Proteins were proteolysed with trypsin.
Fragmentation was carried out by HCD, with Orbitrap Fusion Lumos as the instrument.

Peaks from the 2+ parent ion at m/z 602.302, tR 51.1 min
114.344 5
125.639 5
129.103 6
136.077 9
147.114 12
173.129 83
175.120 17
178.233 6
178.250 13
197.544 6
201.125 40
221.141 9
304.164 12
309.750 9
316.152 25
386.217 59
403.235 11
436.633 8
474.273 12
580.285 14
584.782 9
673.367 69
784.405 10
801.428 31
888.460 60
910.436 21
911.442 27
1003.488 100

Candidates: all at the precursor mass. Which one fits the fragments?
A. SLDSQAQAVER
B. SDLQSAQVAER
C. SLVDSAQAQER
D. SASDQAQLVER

Choice A, SLDSQAQAVER. Count the b and y ions that match: 10 for A, 6 for B, 4 for C and 3 for D.

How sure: almost certain, 99%
Identified fragments: a2 at 173.129, y1 at 175.120, b2 at 201.125, y2 at 304.164, b3 at 316.152, y3 at 403.235, y4 at 474.273, y6 at 673.367, y7-NH3 at 784.405, y7 at 801.428, y8 at 888.460, y9 at 1003.488